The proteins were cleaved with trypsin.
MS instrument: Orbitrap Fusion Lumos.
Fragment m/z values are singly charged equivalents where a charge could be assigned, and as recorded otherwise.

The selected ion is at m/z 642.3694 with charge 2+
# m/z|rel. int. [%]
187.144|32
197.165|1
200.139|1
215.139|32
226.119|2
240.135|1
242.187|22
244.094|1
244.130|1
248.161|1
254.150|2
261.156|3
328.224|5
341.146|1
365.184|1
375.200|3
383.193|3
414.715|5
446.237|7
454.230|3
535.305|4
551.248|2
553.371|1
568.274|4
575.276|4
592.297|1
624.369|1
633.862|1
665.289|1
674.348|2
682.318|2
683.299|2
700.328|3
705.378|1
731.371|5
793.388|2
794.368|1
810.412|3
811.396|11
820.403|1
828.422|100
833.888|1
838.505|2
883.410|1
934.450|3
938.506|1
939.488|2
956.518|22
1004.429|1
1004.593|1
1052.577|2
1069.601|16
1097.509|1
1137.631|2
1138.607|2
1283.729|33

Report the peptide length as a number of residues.
12 residues long.

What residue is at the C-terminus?
Lysine, written K.

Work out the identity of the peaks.
261.156 y2 | 375.200 y3 | 446.237 y4 | 575.276 y5 | 674.348 y6 | 731.371 y7 | 828.422 y8 | 414.715 y8^2 | 956.518 y9 | 1069.601 y10 | 535.305 y10^2 | 215.139 b2 | 328.224 b3 | 553.371 b5 | 838.505 b8 | 1137.631 b11 | 244.130 y2-17 | 810.412 y8-18 | 811.396 y8-17 | 938.506 y9-18 | 939.488 y9-17 | 1052.577 y10-17 | 187.144 a2 | 633.862 precursor-17^2 | 1283.729 precursor | 242.187 internal LK | 254.150 internal PGV | 383.193 internal PGVE | 454.230 internal PGVEA | 568.274 internal PGVEAN

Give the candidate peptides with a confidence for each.
TILKPGVEANNK (high, 99%)

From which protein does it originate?
Transketolase 1 (TKL1, P23254), residues 300 to 311.